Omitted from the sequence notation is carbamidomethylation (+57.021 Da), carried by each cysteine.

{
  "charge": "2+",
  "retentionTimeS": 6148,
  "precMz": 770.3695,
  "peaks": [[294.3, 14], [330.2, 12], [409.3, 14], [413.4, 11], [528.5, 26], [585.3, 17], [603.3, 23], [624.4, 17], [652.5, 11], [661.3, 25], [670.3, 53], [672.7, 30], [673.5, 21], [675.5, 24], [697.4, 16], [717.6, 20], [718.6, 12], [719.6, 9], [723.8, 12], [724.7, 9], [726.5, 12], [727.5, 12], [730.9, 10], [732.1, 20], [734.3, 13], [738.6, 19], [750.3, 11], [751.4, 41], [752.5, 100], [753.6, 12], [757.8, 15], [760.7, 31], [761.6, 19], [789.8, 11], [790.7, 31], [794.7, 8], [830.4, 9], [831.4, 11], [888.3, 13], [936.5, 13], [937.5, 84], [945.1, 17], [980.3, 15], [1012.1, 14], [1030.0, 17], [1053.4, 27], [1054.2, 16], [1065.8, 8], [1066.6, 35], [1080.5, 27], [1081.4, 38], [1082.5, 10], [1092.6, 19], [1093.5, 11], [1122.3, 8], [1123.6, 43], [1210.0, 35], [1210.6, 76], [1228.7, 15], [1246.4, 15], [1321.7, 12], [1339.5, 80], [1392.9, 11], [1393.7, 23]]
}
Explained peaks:
330.2  b3
413.4  y3
528.5  y4
585.3  b6-H2O
603.3  b6
670.3  y11(2+)
675.5  y5
750.3  b7
790.7  y6
937.5  y7
1066.6  y8
1123.6  y9
1210.6  y10
1321.7  y11-H2O
Shortlist: {"SIESGEFDFDLFK[+6.0201]": "99%"}
Chemical formula: C65[13C]6H100N14O24
Theoretical neutral mass: 1538.7236 Da
Mass error: +0.5 ppm
Organism: Saccharomyces cerevisiae
Observed mass: 1538.724 Da
Residues whose order the peaks leave open: S1-I2, L11-K13

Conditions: Sample organism: Saccharomyces cerevisiae. Recorded for this sample: run type: fraction series; material: daughter cells; time: one synchronized cell cycle from virgin G1 cells; fraction: 2. Digestion protease: trypsin. Instrument = LTQ Orbitrap. The fragment scans are low resolution (about ±0.5 m/z).